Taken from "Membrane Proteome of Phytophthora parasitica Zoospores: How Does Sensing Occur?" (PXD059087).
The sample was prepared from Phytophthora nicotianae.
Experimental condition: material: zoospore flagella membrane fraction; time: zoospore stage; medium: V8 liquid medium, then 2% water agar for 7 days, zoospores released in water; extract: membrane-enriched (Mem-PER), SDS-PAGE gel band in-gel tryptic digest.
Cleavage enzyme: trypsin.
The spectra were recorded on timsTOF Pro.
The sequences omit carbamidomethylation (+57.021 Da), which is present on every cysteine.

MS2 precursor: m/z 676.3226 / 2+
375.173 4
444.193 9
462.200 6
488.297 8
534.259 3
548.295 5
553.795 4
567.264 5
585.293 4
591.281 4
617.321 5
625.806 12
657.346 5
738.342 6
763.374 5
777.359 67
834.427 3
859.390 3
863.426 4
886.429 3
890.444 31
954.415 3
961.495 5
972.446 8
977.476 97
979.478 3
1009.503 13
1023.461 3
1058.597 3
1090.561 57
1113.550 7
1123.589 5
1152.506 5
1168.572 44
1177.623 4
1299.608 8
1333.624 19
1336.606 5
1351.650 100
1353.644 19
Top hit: TCLSICEDVVR, probability 99%
Mods: only the fixed ones; Elemental formula: C54H94N16O20S2; Precursor error: +2.6 ppm; Matched intensity: 48%; Cleavages seen: 6 of 10; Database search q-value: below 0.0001; Observed mass: 1350.631 Da; Residues the ladder does not order: E7-R11
Matched peaks: y8 977.476; y6 777.359; y9 1090.561; y7 890.444; y10²⁺ 625.806; b4-H2O 444.193; b4 462.200; y5 617.321; b3 375.173